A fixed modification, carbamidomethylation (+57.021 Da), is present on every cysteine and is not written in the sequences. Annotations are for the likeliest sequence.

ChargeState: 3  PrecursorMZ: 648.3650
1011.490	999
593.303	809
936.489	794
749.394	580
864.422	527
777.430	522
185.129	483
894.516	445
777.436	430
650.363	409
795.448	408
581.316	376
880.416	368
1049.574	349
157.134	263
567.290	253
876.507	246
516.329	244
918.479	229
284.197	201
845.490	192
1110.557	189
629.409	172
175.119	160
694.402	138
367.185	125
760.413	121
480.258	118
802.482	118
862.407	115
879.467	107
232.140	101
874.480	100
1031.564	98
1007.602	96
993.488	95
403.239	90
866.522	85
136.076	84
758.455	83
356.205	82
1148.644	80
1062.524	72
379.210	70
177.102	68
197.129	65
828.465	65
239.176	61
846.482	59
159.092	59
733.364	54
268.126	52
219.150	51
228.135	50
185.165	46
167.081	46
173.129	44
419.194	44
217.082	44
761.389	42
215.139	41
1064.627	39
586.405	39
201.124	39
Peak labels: 175.12 = y1 +R, 379.21 = y3 +GF, 480.26 = y4 +T, 650.36 = y6 +GL, 879.47 = y8 +TQ, 936.49 = y9 +G, 1049.57 = y10 +L, 1148.64 = y11 +V, 356.21 = b3 +RQA, 581.32 = b5 +PQ, 694.40 = b6 +L, 795.45 = b7 +T, 894.52 = b8 +V, 1007.60 = b9 +L, 1064.63 = b10 +G, 760.41 = y7-H2O, 761.39 = y7-NH3, 918.48 = y9-H2O, 1031.56 = y10-H2O, 777.44 = b7-H2O, 876.51 = b8-H2O, 866.52 = a8
Rank 1: RQAPQLTVLGTQGLTGFR
Chance of being right: 99%
Formula: C85H143N27O25
Theoretical neutral mass: 1942.0748 Da
Precursor mass error: -0.9 ppm
Matched intensity: 39%
Bonds covered: 11 of 17
Observed mass: 1942.073 Da
Stretches of unproven order: R1-A3, P4-Q5, T11-Q12, G13-L14, G16-F17

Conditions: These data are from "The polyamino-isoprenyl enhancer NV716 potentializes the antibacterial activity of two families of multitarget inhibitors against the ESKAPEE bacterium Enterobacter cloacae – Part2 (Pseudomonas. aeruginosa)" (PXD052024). Source species: Pseudomonas aeruginosa BWHPSA046. Protein digestion was performed with trypsin. The data come from Q Exactive Plus. Fragments with a clear isotope pattern were recalculated as singly charged ions.